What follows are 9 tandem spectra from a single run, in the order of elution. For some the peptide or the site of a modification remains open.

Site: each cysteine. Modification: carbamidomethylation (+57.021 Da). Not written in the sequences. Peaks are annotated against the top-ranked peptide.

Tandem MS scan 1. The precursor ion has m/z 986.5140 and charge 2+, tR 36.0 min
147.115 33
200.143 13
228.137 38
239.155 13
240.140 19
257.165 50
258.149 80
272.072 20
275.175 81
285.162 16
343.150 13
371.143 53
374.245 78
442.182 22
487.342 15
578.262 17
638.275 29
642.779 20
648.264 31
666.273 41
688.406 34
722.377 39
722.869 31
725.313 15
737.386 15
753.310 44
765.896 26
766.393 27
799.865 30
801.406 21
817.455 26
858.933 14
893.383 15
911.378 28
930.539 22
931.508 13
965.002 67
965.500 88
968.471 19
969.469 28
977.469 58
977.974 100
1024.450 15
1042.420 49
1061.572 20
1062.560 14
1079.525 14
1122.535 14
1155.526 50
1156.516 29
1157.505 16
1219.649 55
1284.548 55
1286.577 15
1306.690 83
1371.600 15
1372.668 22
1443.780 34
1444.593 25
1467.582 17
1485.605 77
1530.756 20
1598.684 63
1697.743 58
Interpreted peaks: none
Best candidate: unknown
Measured neutral mass: 1971.013 Da

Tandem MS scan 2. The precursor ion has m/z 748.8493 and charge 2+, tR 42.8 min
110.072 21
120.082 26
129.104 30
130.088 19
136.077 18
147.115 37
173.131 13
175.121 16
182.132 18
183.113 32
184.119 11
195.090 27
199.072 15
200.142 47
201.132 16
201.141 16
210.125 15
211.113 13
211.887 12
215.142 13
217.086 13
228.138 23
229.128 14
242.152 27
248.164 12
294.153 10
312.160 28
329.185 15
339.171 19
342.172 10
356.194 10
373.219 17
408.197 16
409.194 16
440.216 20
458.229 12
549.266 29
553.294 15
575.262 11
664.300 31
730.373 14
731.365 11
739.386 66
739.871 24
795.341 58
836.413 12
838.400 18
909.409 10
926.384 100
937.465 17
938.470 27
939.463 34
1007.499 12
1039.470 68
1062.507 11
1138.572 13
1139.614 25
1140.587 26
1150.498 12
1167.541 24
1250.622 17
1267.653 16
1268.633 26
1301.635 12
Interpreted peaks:
| m/z | ion |
|---|---|
| 175.121 | y(1) +R |
| 549.266 | y(5) |
| 664.300 | y(6) +D |
| 795.341 | y(7) +M |
| 926.384 | y(8) +M |
| 1039.470 | y(9) +L |
| 1167.541 | y(10) +Q |
| 217.086 | b(2) +ES |
| 458.229 | b(4) +IQ |
| 1150.498 | y(10)-NH3 |
| 575.262 | y(10)-H2O^2 |
| 199.072 | b(2)-H2O |
| 312.160 | b(3)-H2O |
| 440.216 | b(4)-H2O |
| 329.185 | internal-SIQ |
Best candidate: ESIQLMMDSETGR
ID confidence: 0.99
Other contenders: none close
Modifications: none; Molecular formula: C59H101N17O24S2; Cleavages seen: 8 of 12; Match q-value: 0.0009; Species: Homo sapiens; Measured neutral mass: 1495.684 Da; Stretches of unproven order: E1-S2, S9-G12

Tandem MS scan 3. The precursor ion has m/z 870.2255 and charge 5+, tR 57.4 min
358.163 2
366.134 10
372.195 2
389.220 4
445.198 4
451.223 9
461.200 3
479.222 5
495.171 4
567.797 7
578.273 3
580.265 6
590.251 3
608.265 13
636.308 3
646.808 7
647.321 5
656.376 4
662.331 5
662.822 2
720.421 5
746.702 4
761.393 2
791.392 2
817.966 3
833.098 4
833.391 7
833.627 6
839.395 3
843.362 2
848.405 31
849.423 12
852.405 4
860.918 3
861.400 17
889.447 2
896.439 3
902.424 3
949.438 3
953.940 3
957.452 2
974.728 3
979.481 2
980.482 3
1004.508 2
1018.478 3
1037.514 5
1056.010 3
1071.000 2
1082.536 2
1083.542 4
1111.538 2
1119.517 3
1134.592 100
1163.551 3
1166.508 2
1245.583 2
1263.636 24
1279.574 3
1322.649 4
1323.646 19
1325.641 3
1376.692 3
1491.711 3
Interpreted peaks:
| m/z | ion |
|---|---|
| 889.447 | y(8) |
| 1018.478 | y(9) +E |
| 578.273 | y(10)^2 +H |
| 646.808 | y(11)^2 +H |
| 896.439 | y(16)^2 |
| 953.940 | y(17)^2 +N[+0.9840] |
| 636.308 | y(17)^3 |
| 1071.000 | y(19)^2 +PH |
| 1119.517 | y(20)^2 +P |
| 746.702 | y(20)^3 |
Best candidate: SVPGITSTPHPMDHPSAFYSPPHN[+0.9840]GLLTDHHESLDNDVAR
ID confidence: 0.35
Other contenders: SVPGITSTPHPMDHPSAFYSPPHNGLLTDHHESLDNDVAR via the M+1 peak [0.20]; another sequence or form [0.45]
Either deamidation, or the instrument picked a heavier isotope.
Measured neutral mass: 4346.091 Da

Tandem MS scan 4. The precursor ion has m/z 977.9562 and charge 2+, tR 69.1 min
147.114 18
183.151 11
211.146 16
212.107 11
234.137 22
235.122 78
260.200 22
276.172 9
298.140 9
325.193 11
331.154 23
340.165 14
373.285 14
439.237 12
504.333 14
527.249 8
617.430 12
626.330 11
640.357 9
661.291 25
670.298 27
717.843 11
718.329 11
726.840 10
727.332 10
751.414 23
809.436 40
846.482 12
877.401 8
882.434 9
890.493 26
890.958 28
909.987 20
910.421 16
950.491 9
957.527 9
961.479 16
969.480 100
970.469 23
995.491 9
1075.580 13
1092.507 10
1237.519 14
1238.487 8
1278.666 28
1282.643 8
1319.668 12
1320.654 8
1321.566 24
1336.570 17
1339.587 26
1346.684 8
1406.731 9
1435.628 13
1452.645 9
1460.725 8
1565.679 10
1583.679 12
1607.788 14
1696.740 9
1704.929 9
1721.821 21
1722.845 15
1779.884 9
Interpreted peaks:
| m/z | ion |
|---|---|
| 276.172 | y(2) +TR |
| 877.401 | y(7) |
| 1237.519 | y(10) +CEA |
| 1336.570 | y(11) +V |
| 1435.628 | y(12) +V |
| 718.329 | y(12)^2 |
Best candidate: FIMQVVCEATQCPDTR
ID confidence: 0.55
Other contenders: another sequence or form [0.45]
Measured neutral mass: 1953.898 Da

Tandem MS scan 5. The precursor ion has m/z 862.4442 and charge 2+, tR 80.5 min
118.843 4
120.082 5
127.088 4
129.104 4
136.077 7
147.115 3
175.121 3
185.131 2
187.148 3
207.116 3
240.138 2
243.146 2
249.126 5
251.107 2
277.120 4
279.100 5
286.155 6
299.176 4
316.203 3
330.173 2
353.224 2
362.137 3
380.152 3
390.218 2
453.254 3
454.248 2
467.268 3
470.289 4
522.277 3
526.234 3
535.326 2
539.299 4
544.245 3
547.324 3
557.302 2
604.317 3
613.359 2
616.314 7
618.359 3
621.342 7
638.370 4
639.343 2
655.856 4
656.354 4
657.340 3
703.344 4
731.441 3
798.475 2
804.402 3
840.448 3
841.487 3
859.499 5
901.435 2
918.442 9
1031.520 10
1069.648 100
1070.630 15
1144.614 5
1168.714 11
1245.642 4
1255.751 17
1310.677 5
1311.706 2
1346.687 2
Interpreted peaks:
| m/z | ion |
|---|---|
| 147.115 | y(1) +K |
| 390.218 | y(3) +GW |
| 616.314 | y(5) +PE |
| 703.344 | y(6) +S |
| 804.402 | y(7) +T |
| 918.442 | y(8) +N |
| 1031.520 | y(9) +L |
| 1144.614 | y(10) +L |
| 1245.642 | y(11) +T |
| 1346.687 | y(12) +T |
| 277.120 | b(2) +EF |
| 129.104 | y(1)-H2O |
| 249.126 | a(2) |
| 120.082 | Imm-F |
Best candidate: EFTTTLLNTSPEGWK
ID confidence: 0.99
Other contenders: none close
Modifications: none; Molecular formula: C78H118N18O26; Cleavages seen: 11 of 14; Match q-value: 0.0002; Species: Homo sapiens; Measured neutral mass: 1722.874 Da; Stretches of unproven order: E1-F2, P11-E12, G13-W14

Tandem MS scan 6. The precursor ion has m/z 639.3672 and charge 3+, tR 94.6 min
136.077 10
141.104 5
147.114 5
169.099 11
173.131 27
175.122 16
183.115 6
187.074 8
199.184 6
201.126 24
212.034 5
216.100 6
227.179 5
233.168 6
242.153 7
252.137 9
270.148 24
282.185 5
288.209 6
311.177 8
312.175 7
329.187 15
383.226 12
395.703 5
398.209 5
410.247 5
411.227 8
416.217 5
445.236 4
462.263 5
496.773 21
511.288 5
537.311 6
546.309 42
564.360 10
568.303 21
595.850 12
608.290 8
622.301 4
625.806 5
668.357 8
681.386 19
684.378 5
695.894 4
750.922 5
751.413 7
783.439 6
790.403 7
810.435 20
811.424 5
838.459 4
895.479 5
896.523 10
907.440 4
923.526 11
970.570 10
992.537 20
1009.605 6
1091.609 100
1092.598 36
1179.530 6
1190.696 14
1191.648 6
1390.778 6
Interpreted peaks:
| m/z | ion |
|---|---|
| 147.114 | y(1) +K |
| 684.378 | y(6) |
| 783.439 | y(7) +V |
| 896.523 | y(8) +L |
| 1009.605 | y(9) +L |
| 608.290 | b(6) |
| 681.386 | b(13)^2 |
| 201.126 | y(4)-NH3^2 |
| 537.311 | y(5)-H2O |
| 383.226 | y(7)-H2O^2 |
| 790.403 | b(8)-H2O |
| 395.703 | b(8)-H2O^2 |
| 445.236 | b(9)-H2O^2 |
Best candidate: HIDGANLSVLLVEHALSK
ID confidence: 0.75
Other contenders: another sequence or form [0.25]
Measured neutral mass: 1915.080 Da

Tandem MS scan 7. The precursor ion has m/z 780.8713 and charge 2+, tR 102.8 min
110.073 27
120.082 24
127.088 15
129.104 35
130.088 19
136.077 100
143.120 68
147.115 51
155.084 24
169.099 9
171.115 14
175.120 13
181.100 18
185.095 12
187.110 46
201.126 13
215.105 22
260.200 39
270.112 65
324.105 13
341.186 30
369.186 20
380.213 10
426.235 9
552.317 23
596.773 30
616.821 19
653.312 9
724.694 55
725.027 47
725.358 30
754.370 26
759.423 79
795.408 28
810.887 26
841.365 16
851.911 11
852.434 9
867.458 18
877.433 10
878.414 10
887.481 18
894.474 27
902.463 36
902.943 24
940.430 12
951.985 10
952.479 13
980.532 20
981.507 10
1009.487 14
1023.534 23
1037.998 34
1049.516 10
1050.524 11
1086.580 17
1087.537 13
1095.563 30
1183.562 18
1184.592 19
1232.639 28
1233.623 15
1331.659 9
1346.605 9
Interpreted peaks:
| m/z | ion |
|---|---|
| 147.115 | y(1) +K |
| 795.408 | y(6) |
| 894.474 | y(7) +V |
| 1023.534 | y(8) +E |
| 1183.562 | y(9) +C |
| 1346.605 | y(10) +Y |
| 215.105 | b(2) +DV |
| 129.104 | y(1)-H2O |
| 130.088 | y(1)-NH3 |
| 877.433 | y(7)-NH3 |
| 187.110 | a(2) |
| 120.082 | Imm-F |
| 136.077 | Imm-Y |
Best candidate: DVYCEVCEFLVK
ID confidence: 0.98
Other contenders: none close
Modifications: only the fixed ones; Molecular formula: C69H105N15O22S2; Cleavages seen: 6 of 11; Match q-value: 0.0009; Species: Homo sapiens; Measured neutral mass: 1559.728 Da; Stretches of unproven order: D1-V2, C7-V11

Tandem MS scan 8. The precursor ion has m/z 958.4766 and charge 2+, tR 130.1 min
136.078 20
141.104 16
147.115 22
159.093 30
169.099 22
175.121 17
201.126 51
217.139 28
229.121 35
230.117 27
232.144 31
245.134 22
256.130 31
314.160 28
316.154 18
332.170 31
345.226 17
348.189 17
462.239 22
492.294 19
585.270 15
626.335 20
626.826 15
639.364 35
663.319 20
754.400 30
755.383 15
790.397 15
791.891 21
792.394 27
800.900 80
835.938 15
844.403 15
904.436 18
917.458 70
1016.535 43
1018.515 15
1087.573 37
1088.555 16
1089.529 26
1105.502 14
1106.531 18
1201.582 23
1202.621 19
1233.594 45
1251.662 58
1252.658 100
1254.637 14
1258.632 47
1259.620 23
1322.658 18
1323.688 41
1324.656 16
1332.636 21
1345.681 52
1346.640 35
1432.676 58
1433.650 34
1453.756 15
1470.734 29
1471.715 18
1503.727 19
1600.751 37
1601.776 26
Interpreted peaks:
| m/z | ion |
|---|---|
| 175.121 | y(1) +R |
| 232.144 | y(2) +G |
| 345.226 | y(3) +I |
| 492.294 | y(4) +F |
| 639.364 | y(5) +F |
| 754.400 | y(6) +D |
| 917.458 | y(7) +Y |
| 1016.535 | y(8) +V |
| 1087.573 | y(9) +A |
| 1201.582 | y(10) +N |
| 1258.632 | y(11) +G |
| 1345.681 | y(12) +S |
| 1432.676 | y(13) +S |
| 1503.727 | y(14) +A |
| 1600.751 | y(15) +P |
| 800.900 | y(15)^2 |
| 844.403 | y(16)^2 +S |
| 229.121 | b(2) +DL |
| 316.154 | b(3) +S |
| 791.891 | y(15)-H2O^2 |
| 792.394 | y(15)-NH3^2 |
| 201.126 | a(2) |
| 256.130 | internal-SPA |
| 136.078 | Imm-Y |
Best candidate: DLSPASSGNAVYDFFIGR
ID confidence: 0.99
Other contenders: none close
Modifications: none; Molecular formula: C86H126N22O28; Cleavages seen: 16 of 17; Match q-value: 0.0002; Species: Homo sapiens; Measured neutral mass: 1914.939 Da; Stretches of unproven order: D1-L2

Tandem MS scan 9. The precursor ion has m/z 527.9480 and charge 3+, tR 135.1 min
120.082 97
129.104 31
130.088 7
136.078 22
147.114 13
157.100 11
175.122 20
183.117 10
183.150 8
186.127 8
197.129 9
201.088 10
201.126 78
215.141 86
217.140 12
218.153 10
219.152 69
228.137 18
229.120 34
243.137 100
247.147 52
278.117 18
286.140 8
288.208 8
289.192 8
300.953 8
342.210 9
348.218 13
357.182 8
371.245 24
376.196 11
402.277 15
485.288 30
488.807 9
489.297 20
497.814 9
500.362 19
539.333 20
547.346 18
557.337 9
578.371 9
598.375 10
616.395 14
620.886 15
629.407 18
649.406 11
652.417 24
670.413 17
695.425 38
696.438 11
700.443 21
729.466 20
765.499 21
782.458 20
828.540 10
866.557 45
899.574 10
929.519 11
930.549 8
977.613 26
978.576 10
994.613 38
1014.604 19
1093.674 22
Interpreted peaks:
| m/z | ion |
|---|---|
| 175.122 | y(1) +R |
| 371.245 | y(3) +PV |
| 186.127 | y(3)^2 |
| 485.288 | y(4) +N |
| 598.375 | y(5) +L |
| 695.425 | y(6) +P |
| 348.218 | y(6)^2 |
| 782.458 | y(7) +S |
| 929.519 | y(8) +F |
| 229.120 | b(2) +DI |
| 201.126 | a(2) |
| 120.082 | Imm-F |
| 136.078 | Imm-Y |
Best candidate: DIYNFFSPLNPVR
ID confidence: 0.99
Other contenders: none close
Modifications: none; Molecular formula: C75H108N18O20; Cleavages seen: 8 of 12; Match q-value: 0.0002; Measured neutral mass: 1580.822 Da; Stretches of unproven order: D1-I2, Y3-F5, P11-V12

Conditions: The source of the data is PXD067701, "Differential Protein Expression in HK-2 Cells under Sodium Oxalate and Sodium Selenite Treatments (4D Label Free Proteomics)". The analysed material came from Homo sapiens. Sample details: strain: HK-2; material: cells; treatment: sodium oxalate. The proteins underwent trypsin digestion. Instrument: Q Exactive (fragmentation by HCD).